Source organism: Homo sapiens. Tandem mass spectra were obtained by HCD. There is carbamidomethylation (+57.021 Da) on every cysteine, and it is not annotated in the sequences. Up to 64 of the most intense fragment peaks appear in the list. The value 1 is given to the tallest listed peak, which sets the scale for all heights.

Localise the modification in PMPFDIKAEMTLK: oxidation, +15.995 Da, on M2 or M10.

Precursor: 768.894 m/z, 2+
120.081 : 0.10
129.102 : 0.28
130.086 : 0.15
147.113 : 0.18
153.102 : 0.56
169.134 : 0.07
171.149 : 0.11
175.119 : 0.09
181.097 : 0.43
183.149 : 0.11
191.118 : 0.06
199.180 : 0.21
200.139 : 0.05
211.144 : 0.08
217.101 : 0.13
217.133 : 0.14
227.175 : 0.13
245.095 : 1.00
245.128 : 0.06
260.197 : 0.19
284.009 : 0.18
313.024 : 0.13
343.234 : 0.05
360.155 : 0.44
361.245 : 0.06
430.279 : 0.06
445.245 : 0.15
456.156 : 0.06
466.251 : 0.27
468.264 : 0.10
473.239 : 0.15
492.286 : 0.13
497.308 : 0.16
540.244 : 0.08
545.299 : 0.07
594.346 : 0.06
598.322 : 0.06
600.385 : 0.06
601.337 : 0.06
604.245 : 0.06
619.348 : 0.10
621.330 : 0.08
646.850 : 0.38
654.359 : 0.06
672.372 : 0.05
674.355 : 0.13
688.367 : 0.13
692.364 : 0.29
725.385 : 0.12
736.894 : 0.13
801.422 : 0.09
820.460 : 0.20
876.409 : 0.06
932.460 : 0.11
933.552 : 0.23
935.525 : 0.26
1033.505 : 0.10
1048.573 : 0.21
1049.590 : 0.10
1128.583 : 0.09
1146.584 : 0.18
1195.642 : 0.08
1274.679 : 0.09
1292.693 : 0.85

Evidence: b2 at 245.095, y11^2 at 646.850 and y11 at 1292.693. Fits M2. Does not fit M10. The site is M2: PM[+15.9949]PFDIKAEMTLK.

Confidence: 0.99
What each peak is:
ion	m/z
immonium F	120.081
y1-H2O	129.102
y1-NH3	130.086
y1	147.113
b2-CH4SO	181.097
internal-KA	200.139
a2	217.101
internal-PF-CO	217.133
b2	245.095
internal-PF	245.128
y2	260.197
y3-H2O	343.234
internal-PFD	360.155
y3	361.245
internal-PFDI	473.239
y4	492.286
b5-CH4SO	540.244
y10^2	598.322
internal-PFDIK	601.337
b5	604.245
y5	621.330
y11^2	646.850
internal-PFDIKA	672.372
y6-H2O	674.355
y6	692.364
prec-CH4SO^2	736.894
y7	820.460
y8	933.552
y9	1048.573
y10	1195.642
y11-H2O	1274.679
y11	1292.693